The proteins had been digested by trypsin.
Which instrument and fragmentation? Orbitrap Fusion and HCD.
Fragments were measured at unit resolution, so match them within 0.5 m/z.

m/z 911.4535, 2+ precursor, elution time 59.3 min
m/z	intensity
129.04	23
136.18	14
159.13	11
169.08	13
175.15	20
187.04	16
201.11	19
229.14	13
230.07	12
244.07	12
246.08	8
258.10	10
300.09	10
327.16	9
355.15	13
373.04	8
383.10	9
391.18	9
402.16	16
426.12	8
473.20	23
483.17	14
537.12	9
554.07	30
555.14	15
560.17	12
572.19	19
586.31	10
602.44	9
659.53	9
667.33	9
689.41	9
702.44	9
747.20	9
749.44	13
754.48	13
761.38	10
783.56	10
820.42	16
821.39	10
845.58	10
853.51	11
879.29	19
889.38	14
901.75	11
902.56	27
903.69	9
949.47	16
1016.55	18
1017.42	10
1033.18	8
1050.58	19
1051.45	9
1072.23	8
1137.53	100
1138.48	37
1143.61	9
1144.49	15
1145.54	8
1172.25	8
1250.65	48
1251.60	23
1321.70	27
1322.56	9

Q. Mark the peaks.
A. y1+ at 175.15 | y3+ at 402.16 | y4+ at 473.20 | y5+ at 586.31 | y6+ at 749.44 | y7+ at 820.42 | y8+ at 949.47 | y9+ at 1050.58 | y10+ at 1137.53 | y11+ at 1250.65 | y12+ at 1321.70 | b2+ at 187.04 | b3+ at 244.07 | b4+ at 373.04 | b6+ at 572.19 | b2-H2O+ at 169.08 | b4-H2O+ at 355.15 | b5-H2O+ at 483.17 | b7-H2O+ at 667.33 | a2+ at 159.13 | p-H2O++ at 902.56 | Y immonium at 136.18 | y7+ M+1 at 821.39 | y9+ M+1 at 1051.45 | y10+ M+1 at 1138.48 | y11+ M+1 at 1251.60 | y12+ M+1 at 1322.56

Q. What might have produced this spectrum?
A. EGGEQAISTEAYIALNR 0.99

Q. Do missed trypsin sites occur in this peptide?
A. None.